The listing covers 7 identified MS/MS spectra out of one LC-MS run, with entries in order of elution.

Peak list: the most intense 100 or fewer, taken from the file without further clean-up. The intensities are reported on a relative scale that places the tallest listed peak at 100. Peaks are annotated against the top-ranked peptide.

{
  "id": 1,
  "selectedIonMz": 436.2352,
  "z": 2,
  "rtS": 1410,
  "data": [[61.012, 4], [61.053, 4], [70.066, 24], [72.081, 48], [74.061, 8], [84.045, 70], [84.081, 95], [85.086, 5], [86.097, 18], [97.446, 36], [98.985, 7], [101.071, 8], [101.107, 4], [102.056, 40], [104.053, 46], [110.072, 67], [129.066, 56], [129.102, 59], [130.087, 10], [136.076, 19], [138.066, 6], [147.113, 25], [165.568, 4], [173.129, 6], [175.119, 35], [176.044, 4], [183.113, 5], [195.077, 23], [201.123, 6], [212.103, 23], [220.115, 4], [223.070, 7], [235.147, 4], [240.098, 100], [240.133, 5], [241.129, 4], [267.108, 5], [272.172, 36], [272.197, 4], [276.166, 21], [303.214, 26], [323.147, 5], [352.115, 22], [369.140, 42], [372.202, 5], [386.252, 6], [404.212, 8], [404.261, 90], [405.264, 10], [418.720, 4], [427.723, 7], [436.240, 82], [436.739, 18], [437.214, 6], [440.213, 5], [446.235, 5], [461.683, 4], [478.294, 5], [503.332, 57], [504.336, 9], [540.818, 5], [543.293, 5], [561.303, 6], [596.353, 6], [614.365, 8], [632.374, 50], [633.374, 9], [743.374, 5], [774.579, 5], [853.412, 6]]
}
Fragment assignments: 72.08 = imm. V, 74.06 = imm. T, 84.05 = a(1), 84.08 = imm. K-NH3, 85.09 = imm. K-NH3 isotope, 101.07 = imm. Q, 101.11 = imm. K, 102.06 = imm. E, 129.10 = y(1)-H2O, 130.09 = y(1)-NH3, 147.11 = y(1), 173.13 = int. VT-CO, 183.11 = int. VT-H2O, 201.12 = int. VT, 212.10 = a(2), 223.07 = b(2)-NH3, 240.10 = b(2), 303.21 = y(2), 352.12 = b(3)-NH3, 369.14 = b(3), 372.20 = y(6)-NH3++, 386.25 = y(3)-H2O, 404.26 = y(3), 405.26 = y(3) isotope, 427.72 = prec-NH3++, 503.33 = y(4), 504.34 = y(4) isotope, 614.37 = y(5)-H2O, 632.37 = y(5), 633.37 = y(5) isotope
Top candidate: [Gln->pyro-Glu]-QQEVTRK (very high, 99%)
Share of listed intensity explained: 58% | Bonds covered: 5 of 6 | Residues whose order the peaks leave open: Q1-Q2

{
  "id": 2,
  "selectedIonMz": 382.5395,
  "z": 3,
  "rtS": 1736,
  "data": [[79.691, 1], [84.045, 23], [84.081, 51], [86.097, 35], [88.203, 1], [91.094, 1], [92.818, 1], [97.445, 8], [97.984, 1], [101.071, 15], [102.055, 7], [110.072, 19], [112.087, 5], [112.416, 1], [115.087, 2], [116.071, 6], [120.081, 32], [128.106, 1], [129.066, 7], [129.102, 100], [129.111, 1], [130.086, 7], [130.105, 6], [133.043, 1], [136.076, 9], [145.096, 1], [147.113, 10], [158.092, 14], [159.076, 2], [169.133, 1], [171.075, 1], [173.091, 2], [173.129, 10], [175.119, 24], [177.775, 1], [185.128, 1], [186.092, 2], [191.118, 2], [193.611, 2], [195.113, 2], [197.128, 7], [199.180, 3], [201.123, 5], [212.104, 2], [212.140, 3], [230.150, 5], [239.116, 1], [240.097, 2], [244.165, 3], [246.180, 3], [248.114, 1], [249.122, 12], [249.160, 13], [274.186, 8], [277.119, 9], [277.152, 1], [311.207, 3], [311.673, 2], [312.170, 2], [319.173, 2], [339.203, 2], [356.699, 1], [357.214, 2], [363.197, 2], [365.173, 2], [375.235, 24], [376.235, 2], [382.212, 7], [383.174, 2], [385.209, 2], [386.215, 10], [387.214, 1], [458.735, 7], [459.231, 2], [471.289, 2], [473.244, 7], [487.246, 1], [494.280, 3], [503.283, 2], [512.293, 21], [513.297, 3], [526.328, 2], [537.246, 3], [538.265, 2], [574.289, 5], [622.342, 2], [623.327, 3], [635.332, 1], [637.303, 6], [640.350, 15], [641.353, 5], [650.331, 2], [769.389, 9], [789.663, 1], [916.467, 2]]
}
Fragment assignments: 84.05 = imm. E-H2O, 84.08 = imm. K-NH3, 101.07 = imm. Q, 102.06 = imm. E, 110.07 = imm. H, 112.09 = imm. R-NH3, 120.08 = imm. F, 158.09 = y(1)-NH3, 175.12 = y(1), 212.14 = b(2)-H2O, 230.15 = b(2), 274.19 = y(2), 311.67 = y(5)-H2O++, 312.17 = y(5)-NH3++, 375.24 = y(3), 376.24 = y(3) isotope, 458.74 = y(7)++, 494.28 = y(4)-H2O, 512.29 = y(4), 513.30 = y(4) isotope, 622.34 = y(5)-H2O, 623.33 = y(5)-NH3, 640.35 = y(5), 641.35 = y(5) isotope, 769.39 = y(6), 916.47 = y(7)
Top candidate: TKFEQHTVR (very high, 99%)
Share of listed intensity explained: 46% | Bonds covered: 7 of 8 | Residues whose order the peaks leave open: T1-K2

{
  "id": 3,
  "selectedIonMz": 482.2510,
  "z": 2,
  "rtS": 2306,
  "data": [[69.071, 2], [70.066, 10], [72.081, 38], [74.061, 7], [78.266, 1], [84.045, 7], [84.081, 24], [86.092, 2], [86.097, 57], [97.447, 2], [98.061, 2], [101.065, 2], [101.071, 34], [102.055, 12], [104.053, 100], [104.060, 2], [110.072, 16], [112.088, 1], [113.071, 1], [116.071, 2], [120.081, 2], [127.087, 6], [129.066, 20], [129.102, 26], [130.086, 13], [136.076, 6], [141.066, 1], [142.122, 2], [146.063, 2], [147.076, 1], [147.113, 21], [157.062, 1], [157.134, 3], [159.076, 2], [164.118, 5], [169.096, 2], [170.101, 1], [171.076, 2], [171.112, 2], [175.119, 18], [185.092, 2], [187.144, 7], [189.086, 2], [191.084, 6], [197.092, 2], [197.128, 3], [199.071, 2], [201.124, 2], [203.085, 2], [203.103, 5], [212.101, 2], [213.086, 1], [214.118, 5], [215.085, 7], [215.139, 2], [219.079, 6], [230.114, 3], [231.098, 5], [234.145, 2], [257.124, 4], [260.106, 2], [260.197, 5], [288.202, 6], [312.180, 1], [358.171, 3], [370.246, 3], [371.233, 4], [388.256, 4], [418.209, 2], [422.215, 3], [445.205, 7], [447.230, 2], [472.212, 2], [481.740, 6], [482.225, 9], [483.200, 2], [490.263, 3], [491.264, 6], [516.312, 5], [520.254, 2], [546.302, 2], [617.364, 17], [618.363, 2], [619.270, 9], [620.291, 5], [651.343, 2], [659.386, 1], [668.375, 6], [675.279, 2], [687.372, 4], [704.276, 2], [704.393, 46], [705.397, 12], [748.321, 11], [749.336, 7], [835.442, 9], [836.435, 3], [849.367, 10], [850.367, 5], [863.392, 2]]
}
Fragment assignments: 74.06 = imm. T, 84.05 = imm. Q-NH3, 84.08 = imm. K-NH3, 86.10 = imm. L/I, 101.07 = a(2), 104.05 = imm. M, 129.07 = b(2), 129.10 = y(1)-H2O, 130.09 = y(1)-NH3, 147.11 = y(1), 171.08 = int. ST-H2O, 189.09 = int. ST, 191.08 = int. MS-CO, 203.09 = int. AM, 212.10 = int. TQ-H2O, 219.08 = int. MS, 230.11 = int. TQ, 257.12 = int. QQ, 260.11 = b(3), 260.20 = y(2), 358.17 = int. TQQ, 370.25 = y(3)-H2O, 371.23 = y(3)-NH3, 388.26 = y(3), 445.21 = int. STQQ, 516.31 = y(4), 617.36 = y(5), 618.36 = y(5) isotope, 687.37 = y(6)-NH3, 704.39 = y(6), 705.40 = y(6) isotope, 835.44 = y(7)
Top candidate: GAMSTQQIK (very high, 99%)
Share of listed intensity explained: 60% | Bonds covered: 7 of 8 | Residues whose order the peaks leave open: G1-A2

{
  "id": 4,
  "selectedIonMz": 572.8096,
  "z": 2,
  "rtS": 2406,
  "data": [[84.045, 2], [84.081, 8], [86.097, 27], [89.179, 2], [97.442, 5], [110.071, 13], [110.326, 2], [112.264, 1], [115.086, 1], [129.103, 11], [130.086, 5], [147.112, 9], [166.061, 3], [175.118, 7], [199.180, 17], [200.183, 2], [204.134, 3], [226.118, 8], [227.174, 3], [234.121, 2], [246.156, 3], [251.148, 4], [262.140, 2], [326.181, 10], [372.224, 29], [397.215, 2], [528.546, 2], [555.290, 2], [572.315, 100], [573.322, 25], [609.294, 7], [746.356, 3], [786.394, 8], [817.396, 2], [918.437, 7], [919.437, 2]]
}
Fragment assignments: 84.05 = imm. Q-NH3, 84.08 = imm. K-NH3, 86.10 = imm. L/I, 110.07 = imm. H, 129.10 = y(1)-H2O, 130.09 = y(1)-NH3, 147.11 = y(1), 199.18 = a(2), 200.18 = a(2) isotope, 204.13 = y(2), 227.17 = b(2), 609.29 = y(6), 746.36 = y(7), 817.40 = y(8), 918.44 = y(9), 919.44 = y(9) isotope
Top candidate: LLTAHGQGYGK (very high, 99%)
Share of listed intensity explained: 36% | Bonds covered: 6 of 10 | Residues whose order the peaks leave open: G6-Y9

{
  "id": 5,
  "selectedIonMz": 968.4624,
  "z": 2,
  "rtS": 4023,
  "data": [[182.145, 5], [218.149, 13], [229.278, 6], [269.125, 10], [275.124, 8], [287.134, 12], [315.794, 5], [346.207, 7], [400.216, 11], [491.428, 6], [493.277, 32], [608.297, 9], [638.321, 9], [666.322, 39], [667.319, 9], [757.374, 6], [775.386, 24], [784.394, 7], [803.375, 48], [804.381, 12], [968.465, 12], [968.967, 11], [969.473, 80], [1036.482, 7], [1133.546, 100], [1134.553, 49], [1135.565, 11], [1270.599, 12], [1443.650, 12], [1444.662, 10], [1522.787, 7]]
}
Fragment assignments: 218.15 = y(2), 269.13 = b(3)-H2O, 275.12 = int. HH, 287.13 = b(3), 346.21 = y(3), 400.22 = b(4), 493.28 = y(4), 608.30 = y(5), 638.32 = a(6), 666.32 = b(6), 667.32 = b(6) isotope, 775.39 = a(7), 803.38 = b(7), 804.38 = b(7) isotope, 968.47 = prec++, 968.97 = prec++ isotope, 1036.48 = y(9), 1133.55 = y(10), 1134.55 = y(10) isotope, 1135.57 = y(10) 2nd isotope, 1270.60 = y(11), 1443.65 = b(13), 1444.66 = b(13) isotope
Top candidate: ATNIEHHPGELEDFQAK (very high, 99%)
Share of listed intensity explained: 79% | Bonds covered: 9 of 16 | Residues whose order the peaks leave open: A1-N3, E5-H6, G9-E12, A16-K17

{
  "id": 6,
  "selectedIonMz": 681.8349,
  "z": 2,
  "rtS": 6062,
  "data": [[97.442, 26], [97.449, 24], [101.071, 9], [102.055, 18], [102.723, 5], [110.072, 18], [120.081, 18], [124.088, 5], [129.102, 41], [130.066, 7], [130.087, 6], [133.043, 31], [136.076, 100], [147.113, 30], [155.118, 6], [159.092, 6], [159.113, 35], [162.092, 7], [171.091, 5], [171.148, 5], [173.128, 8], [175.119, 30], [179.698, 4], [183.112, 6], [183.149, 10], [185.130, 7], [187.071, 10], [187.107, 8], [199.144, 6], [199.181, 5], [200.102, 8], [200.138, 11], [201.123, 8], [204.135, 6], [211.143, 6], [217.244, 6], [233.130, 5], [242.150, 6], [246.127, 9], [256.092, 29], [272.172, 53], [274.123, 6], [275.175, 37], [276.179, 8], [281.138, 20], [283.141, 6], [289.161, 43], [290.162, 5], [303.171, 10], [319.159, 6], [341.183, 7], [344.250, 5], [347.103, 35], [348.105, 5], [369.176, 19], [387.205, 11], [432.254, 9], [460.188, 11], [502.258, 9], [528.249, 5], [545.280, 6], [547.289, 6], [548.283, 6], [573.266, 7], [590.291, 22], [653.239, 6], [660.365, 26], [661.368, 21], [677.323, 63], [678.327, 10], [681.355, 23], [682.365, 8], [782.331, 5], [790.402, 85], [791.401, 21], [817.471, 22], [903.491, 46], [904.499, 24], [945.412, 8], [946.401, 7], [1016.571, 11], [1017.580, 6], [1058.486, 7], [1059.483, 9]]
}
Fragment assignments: 102.06 = imm. E, 133.04 = imm. C(cam), 175.12 = y(1), 187.07 = b(2), 289.16 = y(2), 290.16 = y(2) isotope, 347.10 = b(3), 348.11 = b(3) isotope, 387.21 = int. C[Carbamidomethyl]LL, 460.19 = b(4), 573.27 = b(5), 590.29 = y(5), 677.32 = y(6), 678.33 = y(6) isotope, 790.40 = y(7), 791.40 = y(7) isotope, 903.49 = y(8), 904.50 = y(8) isotope, 1016.57 = y(9), 1017.58 = y(9) isotope
Top candidate: GEC[Carbamidomethyl]LLLSSVDNR (very high, 99%)
Share of listed intensity explained: 37% | Bonds covered: 8 of 11 | Residues whose order the peaks leave open: G1-E2, S8-D10

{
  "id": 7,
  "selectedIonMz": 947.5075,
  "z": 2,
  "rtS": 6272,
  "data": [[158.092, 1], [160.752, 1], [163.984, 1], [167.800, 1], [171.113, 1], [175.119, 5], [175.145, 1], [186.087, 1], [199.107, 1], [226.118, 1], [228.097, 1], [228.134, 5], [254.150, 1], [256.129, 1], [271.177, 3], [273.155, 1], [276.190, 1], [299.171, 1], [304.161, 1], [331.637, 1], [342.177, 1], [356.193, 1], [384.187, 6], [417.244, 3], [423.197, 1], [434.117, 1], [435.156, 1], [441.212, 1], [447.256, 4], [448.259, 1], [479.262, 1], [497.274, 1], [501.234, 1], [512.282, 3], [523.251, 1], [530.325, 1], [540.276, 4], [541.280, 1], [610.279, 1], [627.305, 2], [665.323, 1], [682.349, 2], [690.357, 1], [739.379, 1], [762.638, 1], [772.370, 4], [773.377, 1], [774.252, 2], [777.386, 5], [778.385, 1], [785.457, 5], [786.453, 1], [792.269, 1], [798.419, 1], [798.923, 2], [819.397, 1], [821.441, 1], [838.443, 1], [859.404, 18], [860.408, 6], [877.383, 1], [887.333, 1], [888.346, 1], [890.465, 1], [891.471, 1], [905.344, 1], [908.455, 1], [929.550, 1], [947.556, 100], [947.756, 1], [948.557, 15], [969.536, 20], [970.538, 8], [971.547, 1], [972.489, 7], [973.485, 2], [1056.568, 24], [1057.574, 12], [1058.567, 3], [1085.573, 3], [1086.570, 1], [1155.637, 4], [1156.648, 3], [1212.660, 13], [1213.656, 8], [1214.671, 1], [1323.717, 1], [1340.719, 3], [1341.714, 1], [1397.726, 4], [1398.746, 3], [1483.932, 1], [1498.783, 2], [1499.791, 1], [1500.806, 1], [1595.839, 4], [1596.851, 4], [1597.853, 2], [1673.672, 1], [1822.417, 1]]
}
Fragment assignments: 158.09 = y(1)-NH3, 171.11 = b(2), 175.12 = y(1), 186.09 = int. GQ, 199.11 = int. PT, 226.12 = int. GAP, 228.13 = b(3), 256.13 = int. PTG, 271.18 = a(4), 299.17 = b(4), 304.16 = y(2), 342.18 = int. GQGV, 384.19 = int. PTGQ, 417.24 = y(3), 441.21 = int. PTGQG, 479.26 = b(6)-H2O, 497.27 = b(6), 530.33 = y(4), 540.28 = int. PTGQGV, 541.28 = int. PTGQGV isotope, 665.32 = b(8)-NH3, 682.35 = b(8), 690.36 = y(14)-H2O++, 739.38 = b(9), 785.46 = y(7), 786.45 = y(7) isotope, 798.42 = y(16)++, 838.44 = b(10), 908.46 = b(11)-NH3, 969.54 = y(9), 970.54 = y(9) isotope, 971.55 = y(9) 2nd isotope, 1056.57 = y(10), 1057.57 = y(10) isotope, 1155.64 = y(11), 1156.65 = y(11) isotope, 1212.66 = y(12), 1213.66 = y(12) isotope, 1340.72 = y(13), 1341.71 = y(13) isotope, 1397.73 = y(14), 1498.78 = y(15), 1499.79 = y(15) isotope, 1500.81 = y(15) 2nd isotope, 1595.84 = y(16), 1596.85 = y(16) isotope, 1597.85 = y(16) 2nd isotope
Top candidate: LGGAPTGQGVSPSPSAILER (very high, 99%)
Share of listed intensity explained: 44% | Bonds covered: 15 of 19 | Residues whose order the peaks leave open: L1-G2, P12-S13, P14-A16

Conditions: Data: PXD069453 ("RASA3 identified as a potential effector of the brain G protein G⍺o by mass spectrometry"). The sample under study is from Mus musculus. The peptides come from proteins digested with trypsin. Tandem mass spectra were obtained on Q Exactive Plus by means of HCD fragmentation.